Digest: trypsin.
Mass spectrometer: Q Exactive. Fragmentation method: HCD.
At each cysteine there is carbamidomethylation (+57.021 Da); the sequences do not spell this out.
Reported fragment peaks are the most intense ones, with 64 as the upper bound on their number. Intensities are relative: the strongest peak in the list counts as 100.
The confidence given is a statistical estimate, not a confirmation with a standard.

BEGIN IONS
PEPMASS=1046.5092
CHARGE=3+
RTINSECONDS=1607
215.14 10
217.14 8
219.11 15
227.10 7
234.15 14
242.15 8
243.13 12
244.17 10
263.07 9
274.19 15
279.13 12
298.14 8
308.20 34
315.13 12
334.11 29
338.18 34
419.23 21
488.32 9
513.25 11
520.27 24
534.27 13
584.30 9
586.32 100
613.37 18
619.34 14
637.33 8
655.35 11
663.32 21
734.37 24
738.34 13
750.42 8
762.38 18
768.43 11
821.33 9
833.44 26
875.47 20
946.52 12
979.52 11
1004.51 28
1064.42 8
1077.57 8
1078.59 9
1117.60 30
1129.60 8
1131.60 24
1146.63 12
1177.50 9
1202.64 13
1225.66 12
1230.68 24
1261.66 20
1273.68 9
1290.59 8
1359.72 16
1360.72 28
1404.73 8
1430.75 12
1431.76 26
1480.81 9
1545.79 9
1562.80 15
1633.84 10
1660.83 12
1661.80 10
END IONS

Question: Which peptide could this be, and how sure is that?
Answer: LEDGDYQAGDLINAEIFAAGQLVDVTGQSK - 99%

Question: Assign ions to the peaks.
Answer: y_8 833.44; y_5 520.27; y_11 1131.60; y_7 734.37; y_4 419.23; y_6 619.34; y_2 234.15; y_12 1202.64; internal NAE 315.13; b_2 243.13; y_9 946.52; a_2 215.14; b_7 821.33; b_11 1177.50; y_13 1273.68; b_10 1064.42; b_12 1290.59

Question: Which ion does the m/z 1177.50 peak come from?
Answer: For m/z 1177.50, the assignment is b_11: the first 11 residues (LEDGDYQAGDL), charge 1+.

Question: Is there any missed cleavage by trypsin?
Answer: No missed sites.

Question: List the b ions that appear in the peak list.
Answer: b2, b7, b10, b11 and b12.